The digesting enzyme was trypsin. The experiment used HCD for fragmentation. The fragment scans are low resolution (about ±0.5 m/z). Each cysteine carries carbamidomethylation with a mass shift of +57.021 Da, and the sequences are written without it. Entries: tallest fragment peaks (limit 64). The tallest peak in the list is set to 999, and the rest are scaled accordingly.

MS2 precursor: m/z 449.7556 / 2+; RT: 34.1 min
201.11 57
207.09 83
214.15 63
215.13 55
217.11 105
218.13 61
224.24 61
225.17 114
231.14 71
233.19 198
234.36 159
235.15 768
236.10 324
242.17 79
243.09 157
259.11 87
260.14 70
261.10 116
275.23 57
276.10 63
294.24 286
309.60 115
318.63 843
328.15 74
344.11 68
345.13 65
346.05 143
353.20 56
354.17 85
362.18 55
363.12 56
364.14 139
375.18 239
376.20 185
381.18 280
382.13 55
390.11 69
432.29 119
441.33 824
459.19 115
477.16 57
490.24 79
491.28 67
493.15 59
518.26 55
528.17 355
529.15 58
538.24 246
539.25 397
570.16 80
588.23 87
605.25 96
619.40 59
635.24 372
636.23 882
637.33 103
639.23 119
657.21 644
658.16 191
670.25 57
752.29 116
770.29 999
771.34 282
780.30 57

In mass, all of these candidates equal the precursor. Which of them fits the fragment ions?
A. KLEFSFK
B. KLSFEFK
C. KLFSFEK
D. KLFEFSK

Which one? A, KLEFSFK. The b and y ions that match come to 10 for A, 7 for B, 5 for C and 8 for D.

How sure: firm, 99%
Labelled peaks: a2 214.15, b2 242.17, y2-H2O 276.10, b3-H2O 353.20, b3-NH3 354.17, y3-H2O 363.12, y3 381.18, y3 isotope 382.13, a4 490.24, b4 518.26, y4 528.17, y4 isotope 529.15, b5-NH3 588.23, b5 605.25, y5-H2O 639.23, y5 657.21, y5 isotope 658.16, b6 752.29, y6 770.29, y6 isotope 771.34